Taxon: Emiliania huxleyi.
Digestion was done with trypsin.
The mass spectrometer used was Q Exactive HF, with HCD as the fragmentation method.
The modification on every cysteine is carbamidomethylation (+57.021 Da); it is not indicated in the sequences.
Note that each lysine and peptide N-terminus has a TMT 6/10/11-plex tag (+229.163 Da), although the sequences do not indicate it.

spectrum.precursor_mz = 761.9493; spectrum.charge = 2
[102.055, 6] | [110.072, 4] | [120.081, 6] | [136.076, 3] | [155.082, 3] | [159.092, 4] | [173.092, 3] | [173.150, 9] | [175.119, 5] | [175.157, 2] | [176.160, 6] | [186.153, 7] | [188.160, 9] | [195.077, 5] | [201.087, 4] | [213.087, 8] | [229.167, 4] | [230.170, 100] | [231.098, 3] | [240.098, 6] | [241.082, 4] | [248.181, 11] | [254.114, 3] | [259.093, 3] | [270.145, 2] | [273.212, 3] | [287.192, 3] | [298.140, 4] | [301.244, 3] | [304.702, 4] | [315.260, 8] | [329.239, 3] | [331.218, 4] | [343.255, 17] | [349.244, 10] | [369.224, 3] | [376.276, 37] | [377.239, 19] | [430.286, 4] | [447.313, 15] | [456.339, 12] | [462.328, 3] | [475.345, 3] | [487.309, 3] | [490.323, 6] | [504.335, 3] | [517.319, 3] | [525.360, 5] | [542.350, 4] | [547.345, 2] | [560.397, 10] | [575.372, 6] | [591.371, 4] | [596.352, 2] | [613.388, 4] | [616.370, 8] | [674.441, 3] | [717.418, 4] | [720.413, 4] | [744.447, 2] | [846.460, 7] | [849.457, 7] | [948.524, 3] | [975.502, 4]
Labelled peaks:
376.28  y1
504.34  y2
575.37  y3
674.44  y4
377.24  b1
490.32  b2
591.37  b3
720.41  b4
849.46  b5
948.52  b6
487.31  y2-NH3
349.24  a1
462.33  a2
102.06  imm E
120.08  imm F
230.17  intact tag
Sequence: FLTEEVAQK (firm, 99%)
Modified residues: only the fixed ones; Monoisotopic mass: 1521.8808 Da; Precursor error: +2.1 ppm; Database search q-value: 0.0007; Protein match: Tim44-like domain-containing protein (EHUX00137_LOCUS10783, A0A6V2NUU0); Residues: 79-87; Species: Emiliania huxleyi; Measured neutral mass: 1521.884 Da; Order taken from the database: none